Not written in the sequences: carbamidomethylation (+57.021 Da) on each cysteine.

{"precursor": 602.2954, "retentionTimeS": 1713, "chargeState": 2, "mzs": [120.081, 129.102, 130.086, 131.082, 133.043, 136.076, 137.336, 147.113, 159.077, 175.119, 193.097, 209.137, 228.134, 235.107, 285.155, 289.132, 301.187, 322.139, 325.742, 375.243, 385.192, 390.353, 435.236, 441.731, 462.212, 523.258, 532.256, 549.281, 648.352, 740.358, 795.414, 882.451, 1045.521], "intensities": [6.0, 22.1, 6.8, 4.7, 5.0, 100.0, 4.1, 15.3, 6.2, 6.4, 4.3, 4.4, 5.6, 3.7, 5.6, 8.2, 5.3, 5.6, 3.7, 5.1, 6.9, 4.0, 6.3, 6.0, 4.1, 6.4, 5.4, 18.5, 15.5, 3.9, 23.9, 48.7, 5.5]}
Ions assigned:
mz,ion
147.113,y1 +K
435.236,y3 +CK
549.281,y4 +N
648.352,y5 +V
795.414,y6 +F
882.451,y7 +S
441.731,y7²⁺
1045.521,y8 +Y
523.258,y8²⁺
159.077,b2 +TG
322.139,b3 +Y
129.102,y1-H2O
130.086,y1-NH3
532.256,y4-NH3
131.082,a2
235.107,internal SF
289.132,internal CK
120.081,imm(F)
133.043,imm(C(cam))
136.076,imm(Y)
Best hit: TGYSFVNCKK - secure
PTMs: only the fixed ones | Formula: C53H82N14O16S | Monoisotopic mass: 1202.5754 Da | Precursor error: +0.7 ppm | Organism: Homo sapiens

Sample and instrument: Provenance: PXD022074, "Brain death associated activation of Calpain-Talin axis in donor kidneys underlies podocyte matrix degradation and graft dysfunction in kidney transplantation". Organism(s): Homo sapiens. Sample conditions: run type: fraction series; material: kidney cortex biopsy, pooled; fraction: gel slice 17. Protease: trypsin. What were the spectra measured on? Q Exactive HF.